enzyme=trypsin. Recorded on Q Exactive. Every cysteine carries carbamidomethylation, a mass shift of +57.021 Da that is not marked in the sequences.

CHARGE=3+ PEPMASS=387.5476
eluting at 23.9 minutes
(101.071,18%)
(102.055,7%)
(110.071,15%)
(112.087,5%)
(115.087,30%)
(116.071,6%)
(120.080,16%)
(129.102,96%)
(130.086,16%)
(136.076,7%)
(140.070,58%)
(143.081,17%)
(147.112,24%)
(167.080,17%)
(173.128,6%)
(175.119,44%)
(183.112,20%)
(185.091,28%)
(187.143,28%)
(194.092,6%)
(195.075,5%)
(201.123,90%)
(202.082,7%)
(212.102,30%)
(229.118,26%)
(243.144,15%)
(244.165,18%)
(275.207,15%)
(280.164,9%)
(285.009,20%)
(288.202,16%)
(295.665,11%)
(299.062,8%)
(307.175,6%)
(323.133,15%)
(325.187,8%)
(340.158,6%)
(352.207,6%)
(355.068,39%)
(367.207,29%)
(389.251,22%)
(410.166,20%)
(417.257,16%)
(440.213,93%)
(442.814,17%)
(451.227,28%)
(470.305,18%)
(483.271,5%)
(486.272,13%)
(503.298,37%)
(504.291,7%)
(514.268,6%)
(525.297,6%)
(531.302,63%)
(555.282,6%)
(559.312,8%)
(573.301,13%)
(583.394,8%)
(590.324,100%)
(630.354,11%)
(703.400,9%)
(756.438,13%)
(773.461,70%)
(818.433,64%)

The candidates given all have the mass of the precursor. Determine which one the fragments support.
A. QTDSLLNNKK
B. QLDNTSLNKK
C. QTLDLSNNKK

C, QTLDLSNNKK. Ion types: b and y; matched: 4 for A, 3 for B and 7 for C.

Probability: 0.99
Peak annotations:
y5 590.324
y1-H2O 129.102
b4-H2O 440.213
y7 818.433
b2-H2O 212.102
y1 147.112
y3 389.251
a1 101.071
y1-NH3 130.086
y2 275.207
y5-NH3 573.301
y5 2+ 295.665
b3-H2O 325.187
y6 2+ 352.207